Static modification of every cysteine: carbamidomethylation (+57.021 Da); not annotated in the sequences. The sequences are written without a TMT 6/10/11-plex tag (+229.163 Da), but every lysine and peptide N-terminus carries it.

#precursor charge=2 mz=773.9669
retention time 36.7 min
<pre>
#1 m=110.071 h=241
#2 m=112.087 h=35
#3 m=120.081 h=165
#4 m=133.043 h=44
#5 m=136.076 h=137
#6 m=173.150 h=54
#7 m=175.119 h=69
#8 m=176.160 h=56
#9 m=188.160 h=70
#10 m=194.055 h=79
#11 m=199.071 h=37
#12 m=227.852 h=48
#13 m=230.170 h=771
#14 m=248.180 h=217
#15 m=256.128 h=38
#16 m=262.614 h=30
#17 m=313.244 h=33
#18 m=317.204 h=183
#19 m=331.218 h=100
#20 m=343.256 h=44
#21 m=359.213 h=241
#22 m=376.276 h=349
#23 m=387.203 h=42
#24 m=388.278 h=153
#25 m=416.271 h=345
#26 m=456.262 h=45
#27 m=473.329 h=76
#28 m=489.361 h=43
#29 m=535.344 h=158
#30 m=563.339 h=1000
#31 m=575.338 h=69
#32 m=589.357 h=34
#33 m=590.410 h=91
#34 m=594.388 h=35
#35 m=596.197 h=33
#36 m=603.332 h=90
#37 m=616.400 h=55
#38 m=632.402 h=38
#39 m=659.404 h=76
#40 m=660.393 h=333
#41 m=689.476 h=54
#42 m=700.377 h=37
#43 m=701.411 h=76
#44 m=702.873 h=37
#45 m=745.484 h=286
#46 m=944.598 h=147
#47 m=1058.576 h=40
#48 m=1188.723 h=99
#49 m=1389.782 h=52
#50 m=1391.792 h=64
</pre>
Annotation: y1 376.276 | y2 489.361 | y3 590.410 | y4 689.476 | y7 944.598 | y9 1188.723 | b1 359.213 | b2 456.262 | b3 603.332 | b4 700.377 | b8 1058.576 | a1 331.218 | a3 575.338 | PSA internal 256.128 | imm F 120.081 | whole tag 230.170
Interpretation: EPFPSAVTIK
Reliability: 99%
PTMs: only the fixed ones
Molecular formula: C67[13C]8H121N13[15N]2O19
Monoisotopic mass: 1545.9172 Da
Mass error: +1.3 ppm
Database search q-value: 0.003
Protein match: Voltage-dependent calcium channel subunit alpha-2/delta-1 (CACNA2D1, P54289)
Protein's organism: Homo sapiens
Measured neutral mass: 1545.919 Da

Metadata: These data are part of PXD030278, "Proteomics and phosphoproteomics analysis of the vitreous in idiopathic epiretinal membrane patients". The sample comes from Homo sapiens. Digestion: trypsin. The spectra come from Orbitrap Exploris 480, and fragmentation was by HCD.